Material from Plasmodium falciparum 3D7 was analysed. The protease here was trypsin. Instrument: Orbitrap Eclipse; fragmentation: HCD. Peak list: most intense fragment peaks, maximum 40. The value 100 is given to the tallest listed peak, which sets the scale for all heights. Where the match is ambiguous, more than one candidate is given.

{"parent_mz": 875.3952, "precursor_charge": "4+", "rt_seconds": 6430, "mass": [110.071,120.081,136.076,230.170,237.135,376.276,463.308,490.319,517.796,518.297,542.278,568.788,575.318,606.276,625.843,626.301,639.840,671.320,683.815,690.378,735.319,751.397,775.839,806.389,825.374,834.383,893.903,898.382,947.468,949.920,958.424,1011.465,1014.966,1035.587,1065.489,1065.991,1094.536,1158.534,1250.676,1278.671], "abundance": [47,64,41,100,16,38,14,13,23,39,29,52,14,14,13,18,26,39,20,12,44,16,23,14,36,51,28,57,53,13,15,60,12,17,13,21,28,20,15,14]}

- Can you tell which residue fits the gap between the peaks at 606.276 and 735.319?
  Spacing 129.043 -> glutamate (E), residue mass 129.043.

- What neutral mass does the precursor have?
  3497.552 Da [(m/z − 1.00728) × 4].

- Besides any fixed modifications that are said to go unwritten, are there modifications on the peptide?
  Yes. Mods: a TMT 6/10/11-plex tag on the N-terminus, oxidation on M1, phosphorylation on S14, carbamidomethylation on C22 and a TMT 6/10/11-plex tag on K24.

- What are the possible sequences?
  1. (tmt)-M(ox)NDEYLFLTLEHVS(ph)DDDNRDTC(cam)NK(tmt) [high, 99%]

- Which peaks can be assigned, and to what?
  {"230.170": "whole tag", "120.081": "Imm-F", "1011.465": "b6", "898.382": "b5", "947.468": "b6-CH4SO", "568.788": "y7(2+)", "834.383": "b5-CH4SO", "110.071": "Imm-H", "735.319": "b4", "136.076": "Imm-Y", "671.320": "b4-CH4SO", "376.276": "y1", "825.374": "y12-H3PO4(2+)", "542.278": "b3-CH4SO", "893.903": "y13-H3PO4(2+)", "1094.536": "b7-CH4SO", "775.839": "y11-H3PO4(2+)", "1065.991": "y16-H3PO4(2+)+i", "683.815": "y9(2+)", "1158.534": "b7", "626.301": "y8(2+)", "237.135": "internal HV", "751.397": "y4", "958.424": "y14-H3PO4(2+)", "606.276": "b3", "1065.489": "y16-H3PO4(2+)", "490.319": "y2", "1014.966": "y15-H3PO4(2+)"}

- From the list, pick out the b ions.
  b3, b4, b5, b6 and b7.